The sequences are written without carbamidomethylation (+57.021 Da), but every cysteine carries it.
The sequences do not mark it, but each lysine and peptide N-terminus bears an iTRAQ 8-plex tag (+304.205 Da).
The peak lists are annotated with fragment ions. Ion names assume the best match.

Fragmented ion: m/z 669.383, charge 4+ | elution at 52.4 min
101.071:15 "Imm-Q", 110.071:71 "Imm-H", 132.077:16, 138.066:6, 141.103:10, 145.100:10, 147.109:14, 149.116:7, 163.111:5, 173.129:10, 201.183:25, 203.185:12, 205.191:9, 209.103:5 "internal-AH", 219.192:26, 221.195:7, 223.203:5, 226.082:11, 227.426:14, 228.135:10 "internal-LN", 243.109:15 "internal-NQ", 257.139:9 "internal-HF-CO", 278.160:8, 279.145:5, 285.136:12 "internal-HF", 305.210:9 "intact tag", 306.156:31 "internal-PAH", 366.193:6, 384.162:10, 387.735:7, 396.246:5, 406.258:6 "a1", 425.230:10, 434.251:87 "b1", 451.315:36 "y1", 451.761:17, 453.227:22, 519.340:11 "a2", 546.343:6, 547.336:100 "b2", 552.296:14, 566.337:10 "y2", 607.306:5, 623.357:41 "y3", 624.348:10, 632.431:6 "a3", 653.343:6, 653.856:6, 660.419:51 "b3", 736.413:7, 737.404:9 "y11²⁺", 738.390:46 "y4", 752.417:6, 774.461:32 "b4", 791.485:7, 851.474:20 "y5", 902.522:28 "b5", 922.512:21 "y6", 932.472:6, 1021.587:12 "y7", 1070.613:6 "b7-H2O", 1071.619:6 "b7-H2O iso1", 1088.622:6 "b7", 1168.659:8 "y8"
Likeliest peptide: ELLNQVSIPAHFVALN(deam)GDK, probability 98%
Modified residues: deamidation on N16
Elemental formula: C107[13C]14H196N30[15N]2O35
Calculated mass: 2673.4951 Da
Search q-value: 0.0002

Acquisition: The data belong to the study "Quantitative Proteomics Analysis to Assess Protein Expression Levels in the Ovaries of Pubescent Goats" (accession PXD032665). The sample was taken from Capra hircus. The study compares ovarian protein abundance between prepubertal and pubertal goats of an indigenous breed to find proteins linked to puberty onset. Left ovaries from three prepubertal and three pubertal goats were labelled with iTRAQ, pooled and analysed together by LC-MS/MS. Experimental condition: strain: Anhui white goat; material: ovary; itraq mix: prepubertal and pubertal ovaries. Proteins were subjected to digestion with trypsin. Acquired on Q Exactive HF.